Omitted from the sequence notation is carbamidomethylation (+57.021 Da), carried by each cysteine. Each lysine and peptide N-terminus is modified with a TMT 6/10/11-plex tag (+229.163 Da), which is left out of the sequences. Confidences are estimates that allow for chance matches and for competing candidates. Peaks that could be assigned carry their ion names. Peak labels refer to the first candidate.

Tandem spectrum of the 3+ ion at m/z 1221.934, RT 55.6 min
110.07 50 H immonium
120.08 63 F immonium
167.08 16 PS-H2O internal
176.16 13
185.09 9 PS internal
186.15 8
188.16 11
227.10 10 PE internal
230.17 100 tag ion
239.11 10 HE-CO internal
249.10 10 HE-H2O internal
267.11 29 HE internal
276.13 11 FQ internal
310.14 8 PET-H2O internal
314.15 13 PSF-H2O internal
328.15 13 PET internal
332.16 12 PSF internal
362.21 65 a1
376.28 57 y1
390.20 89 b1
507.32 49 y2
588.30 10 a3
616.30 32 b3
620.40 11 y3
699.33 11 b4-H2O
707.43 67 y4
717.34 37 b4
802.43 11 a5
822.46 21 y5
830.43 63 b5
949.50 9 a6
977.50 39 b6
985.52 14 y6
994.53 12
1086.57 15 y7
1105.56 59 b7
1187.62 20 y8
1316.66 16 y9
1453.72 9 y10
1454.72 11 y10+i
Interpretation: CPETLFQPSFIGM[+15.9949]ESAGIHETTYN[+0.9840]SIMK
Confidence in the match: high
Alternatives: CPETLFQP[+15.9949]SFIGMESAGIHETTYN[+0.9840]SIMK (very low)
Formula: C156[13C]8H253N35[15N]2O51S3
Theoretical neutral mass: 3662.7712 Da
Intensity explained: 96%
Bonds covered: 16 of 27
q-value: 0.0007
Neutral mass: 3662.780 Da

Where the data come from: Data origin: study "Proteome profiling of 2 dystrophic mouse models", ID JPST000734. Organism of origin: Mus musculus. Conditions of this sample: strain: C57BL/6 background; material: tibialis anterior muscle; health: mixed: healthy and Duchenne muscular dystrophy models; time: 16 weeks of age; multiplexed genotypes: wild type, mdx, mdx52 (3 mice each); fraction: IEF fraction 40. Digestion of the proteins employed trypsin. The instrument was Q Exactive, and the fragmentation method was HCD.